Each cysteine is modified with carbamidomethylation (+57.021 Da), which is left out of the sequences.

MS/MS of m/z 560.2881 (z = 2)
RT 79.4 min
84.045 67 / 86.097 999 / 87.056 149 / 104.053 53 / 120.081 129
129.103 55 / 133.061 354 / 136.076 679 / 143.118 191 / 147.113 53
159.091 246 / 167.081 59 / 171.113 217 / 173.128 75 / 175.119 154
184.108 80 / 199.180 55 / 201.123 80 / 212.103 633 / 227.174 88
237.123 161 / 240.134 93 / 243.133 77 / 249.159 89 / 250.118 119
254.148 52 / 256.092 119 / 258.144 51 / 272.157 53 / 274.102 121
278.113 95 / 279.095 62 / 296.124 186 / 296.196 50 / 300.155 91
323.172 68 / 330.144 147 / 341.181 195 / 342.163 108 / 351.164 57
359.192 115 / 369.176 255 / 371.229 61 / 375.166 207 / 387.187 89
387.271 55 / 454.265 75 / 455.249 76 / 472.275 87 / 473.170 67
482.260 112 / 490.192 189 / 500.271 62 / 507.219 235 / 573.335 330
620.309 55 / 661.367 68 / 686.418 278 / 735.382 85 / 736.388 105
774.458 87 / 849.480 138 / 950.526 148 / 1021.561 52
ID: EGSLLLPNYN
Probability correct: 0.99
Competing matches: -
PTMs: none
Chemical formula: C50H78N12O17
Precursor error: +0.8 ppm
Matched intensity: 47%
Observed mass: 1118.562 Da
Cleavage: one end was not made by the enzyme
Order not fixed by the main ion series: E1-S3, P7-N8
Interpreted peaks: imm. E-H2O 84.045 | imm. L/I 86.097 | imm. N 87.056 | y1 133.061 | imm. Y 136.076 | internal GSL-H2O 240.134 | b3-H2O 256.092 | internal GSL 258.144 | b3 274.102 | y2-H2O 278.113 | y2-NH3 279.095 | y2 296.124 | a4 359.192 | b4-H2O 369.176 | internal GSLL 371.229 | internal PNY 375.166 | b4 387.187 | a5 472.275 | b5-H2O 482.260 | y4-NH3 490.192 | b5 500.271 | y4 507.219 | y5 620.309

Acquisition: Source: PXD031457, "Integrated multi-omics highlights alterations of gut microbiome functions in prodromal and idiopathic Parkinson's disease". Proteolysis was carried out with trypsin. Recorded on Q Exactive HF.